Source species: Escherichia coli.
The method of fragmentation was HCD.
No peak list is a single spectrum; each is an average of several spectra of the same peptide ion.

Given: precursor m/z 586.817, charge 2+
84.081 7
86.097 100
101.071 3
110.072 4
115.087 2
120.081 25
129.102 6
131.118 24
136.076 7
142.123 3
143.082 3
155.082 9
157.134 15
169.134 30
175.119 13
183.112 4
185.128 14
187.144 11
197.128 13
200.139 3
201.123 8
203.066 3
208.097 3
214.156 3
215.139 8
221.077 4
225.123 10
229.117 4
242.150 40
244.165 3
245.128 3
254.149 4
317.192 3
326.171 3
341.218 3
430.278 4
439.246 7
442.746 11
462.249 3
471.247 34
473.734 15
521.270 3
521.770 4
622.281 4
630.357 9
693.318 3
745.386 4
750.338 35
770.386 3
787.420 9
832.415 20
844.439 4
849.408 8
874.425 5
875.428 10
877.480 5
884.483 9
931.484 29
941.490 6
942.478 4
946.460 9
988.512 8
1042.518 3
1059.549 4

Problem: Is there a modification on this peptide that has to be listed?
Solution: Nope.

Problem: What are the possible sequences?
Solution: LQVSDAELAAR (confidence 99%)

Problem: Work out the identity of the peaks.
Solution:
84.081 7 ?
86.097 100 L/I immonium
101.071 3 Q immonium
110.072 4 ?
115.087 2 ?
120.081 25 ?
129.102 6 ?
131.118 24 ?
136.076 7 ?
142.123 3 ?
143.082 3 ?
155.082 9 ?
157.134 15 ?
169.134 30 ?
175.119 13 y1
183.112 4 ?
185.128 14 ?
187.144 11 ?
197.128 13 ?
200.139 3 ?
201.123 8 ?
203.066 3 ?
208.097 3 ?
214.156 3 a2
215.139 8 ?
221.077 4 ?
225.123 10 b2-NH3
229.117 4 ?
242.150 40 b2
244.165 3 ?
245.128 3 ?
254.149 4 ?
317.192 3 y3
326.171 3 ?
341.218 3 b3
430.278 4 y4
439.246 7 ?
442.746 11 ?
462.249 3 ?
471.247 34 ?
473.734 15 ?
521.270 3 y10-H2O++
521.770 4 ?
622.281 4 ?
630.357 9 y6
693.318 3 ?
745.386 4 y7
750.338 35 ?
770.386 3 ?
787.420 9 ?
832.415 20 y8
844.439 4 ?
849.408 8 ?
874.425 5 ?
875.428 10 ?
877.480 5 ?
884.483 9 ?
931.484 29 y9
941.490 6 ?
942.478 4 ?
946.460 9 ?
988.512 8 ?
1042.518 3 y10-NH3
1059.549 4 y10

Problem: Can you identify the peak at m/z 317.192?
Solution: The identity of the m/z 317.192 peak is y3: the last 3 residues (AAR), charge 1+.

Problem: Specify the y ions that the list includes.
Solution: y1, y3, y4, y6, y7, y8, y9 and y10.

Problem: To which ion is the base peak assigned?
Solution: At m/z 86.097 the ion is L/I immonium, which denotes the immonium ion of leucine or isoleucine.

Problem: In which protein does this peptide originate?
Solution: Dihydroxy-acid dehydratase (ilvD, P05791), residues 558 to 568.